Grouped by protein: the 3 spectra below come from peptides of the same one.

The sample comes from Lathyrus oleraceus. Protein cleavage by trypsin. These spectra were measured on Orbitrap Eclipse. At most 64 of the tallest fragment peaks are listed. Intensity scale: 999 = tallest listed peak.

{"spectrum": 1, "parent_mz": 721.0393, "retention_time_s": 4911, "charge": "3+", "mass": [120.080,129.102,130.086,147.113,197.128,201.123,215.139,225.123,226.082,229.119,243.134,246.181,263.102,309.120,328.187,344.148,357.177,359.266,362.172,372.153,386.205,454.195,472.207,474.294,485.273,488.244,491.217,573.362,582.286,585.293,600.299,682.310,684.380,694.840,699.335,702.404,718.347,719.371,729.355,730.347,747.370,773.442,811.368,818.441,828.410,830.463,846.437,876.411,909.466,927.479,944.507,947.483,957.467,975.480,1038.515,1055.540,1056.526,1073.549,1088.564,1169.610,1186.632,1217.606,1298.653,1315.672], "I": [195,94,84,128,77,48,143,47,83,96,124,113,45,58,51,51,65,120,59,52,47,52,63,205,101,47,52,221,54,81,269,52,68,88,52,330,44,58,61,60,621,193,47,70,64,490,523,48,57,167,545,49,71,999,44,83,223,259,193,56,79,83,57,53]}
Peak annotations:
147.11 y_1 +K
246.18 y_2 +V
359.27 y_3 +L
474.29 y_4 +D
573.36 y_5 +V
702.40 y_6 +E
773.44 y_7 +A
830.46 y_8 +G
944.51 y_9 +N
1073.55 y_10 +E
1186.63 y_11 +L
1315.67 y_12 +E
386.21 b_3 +KEQ
485.27 b_4 +V
600.30 b_5 +D
747.37 b_6 +F
846.44 b_7 +V
975.48 b_8 +E
488.24 b_8++
1088.56 b_9 +L
1217.61 b_10 +E
694.84 b_12++ +NG
129.10 y_1-H2O
130.09 y_1-NH3
927.48 y_9-NH3
1055.54 y_10-H2O
1056.53 y_10-NH3
1169.61 y_11-NH3
1298.65 y_12-NH3
582.29 b_5-H2O
729.36 b_6-H2O
957.47 b_8-H2O
719.37 a_6
818.44 a_7
947.48 a_8
201.12 int. VE-CO
215.14 int. EL-CO
225.12 int. EL-H2O
229.12 int. VE
243.13 int. EL
263.10 int. DF
328.19 int. VDL
344.15 int. EVD
357.18 int. EQV
362.17 int. VDF
372.15 int. ENGA
472.21 int. EQVD
491.22 int. DFVE
120.08 immonium F
Assignment: KEQVDFVELENGAEVDLVK
Reliability: firm
Other contenders: none

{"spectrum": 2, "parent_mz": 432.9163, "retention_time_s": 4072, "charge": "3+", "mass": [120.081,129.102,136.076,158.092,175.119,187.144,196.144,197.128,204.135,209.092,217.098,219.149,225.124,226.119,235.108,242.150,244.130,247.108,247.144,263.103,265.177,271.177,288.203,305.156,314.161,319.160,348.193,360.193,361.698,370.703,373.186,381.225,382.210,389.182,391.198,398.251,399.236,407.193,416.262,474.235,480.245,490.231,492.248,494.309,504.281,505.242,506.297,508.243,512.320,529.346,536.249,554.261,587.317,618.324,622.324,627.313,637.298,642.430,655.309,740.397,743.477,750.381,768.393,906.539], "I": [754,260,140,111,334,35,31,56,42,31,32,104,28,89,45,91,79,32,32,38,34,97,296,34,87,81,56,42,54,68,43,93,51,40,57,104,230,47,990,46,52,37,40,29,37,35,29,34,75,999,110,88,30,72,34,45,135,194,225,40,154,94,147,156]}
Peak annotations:
175.12 y_1 +R
288.20 y_2 +L
416.26 y_3 +Q
529.35 y_4 +L
265.18 y_4++
642.43 y_5 +L
743.48 y_6 +T
906.54 y_7 +Y
263.10 b_2 +FD
391.20 b_3 +K
554.26 b_4 +Y
655.31 b_5 +T
768.39 b_6 +L
158.09 y_1-NH3
271.18 y_2-NH3
398.25 y_3-H2O
399.24 y_3-NH3
512.32 y_4-NH3
373.19 b_3-H2O
536.25 b_4-H2O
637.30 b_5-H2O
750.38 b_6-H2O
235.11 a_2
627.31 a_5
740.40 a_6
242.15 int. LQ
244.13 int. DK
407.19 int. DKY
506.30 int. KYTL
508.24 int. DKYT
120.08 immonium F
136.08 immonium Y
Assignment: FDKYTLLQLR
Reliability: firm
Other contenders: none

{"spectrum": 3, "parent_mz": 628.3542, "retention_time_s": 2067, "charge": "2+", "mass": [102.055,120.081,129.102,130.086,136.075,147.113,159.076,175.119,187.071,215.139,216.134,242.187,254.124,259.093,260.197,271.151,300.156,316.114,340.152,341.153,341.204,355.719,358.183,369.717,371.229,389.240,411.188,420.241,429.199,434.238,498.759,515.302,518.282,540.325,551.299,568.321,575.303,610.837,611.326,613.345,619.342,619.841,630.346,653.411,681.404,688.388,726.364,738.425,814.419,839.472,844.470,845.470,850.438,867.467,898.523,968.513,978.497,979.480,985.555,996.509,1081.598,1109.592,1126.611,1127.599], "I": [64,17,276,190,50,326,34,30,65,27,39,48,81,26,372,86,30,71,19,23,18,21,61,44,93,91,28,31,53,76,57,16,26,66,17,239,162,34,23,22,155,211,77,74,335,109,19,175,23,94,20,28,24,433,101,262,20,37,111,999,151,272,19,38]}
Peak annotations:
147.11 y_1 +K
260.20 y_2 +L
389.24 y_3 +E
518.28 y_4 +E
575.30 y_5 +G
688.39 y_6 +L
898.52 y_8 +PI
985.56 y_9 +S
271.15 b_2 +NR
358.18 b_3 +S
568.32 b_5 +PI
681.40 b_6 +L
341.20 b_6++
738.43 b_7 +G
369.72 b_7++
867.47 b_8 +E
434.24 b_8++
996.51 b_9 +E
498.76 b_9++
1109.59 b_10 +L
129.10 y_1-H2O
130.09 y_1-NH3
242.19 y_2-H2O
371.23 y_3-H2O
254.12 b_2-NH3
341.15 b_3-NH3
551.30 b_5-NH3
850.44 b_8-NH3
978.50 b_9-H2O
979.48 b_9-NH3
540.33 a_5
653.41 a_6
839.47 a_8
968.51 a_9
1081.60 a_10
619.84 p-NH3++
159.08 int. GE-CO
187.07 int. GE
259.09 int. EE
300.16 int. LGE
316.11 int. GEE
429.20 int. LGEE
102.06 immonium E
Assignment: NRSPILGEELK
Reliability: firm
Other contenders: none

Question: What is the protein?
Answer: Protein TIC 214 (ycf1, A0A0F6NG81, Pisum sativum).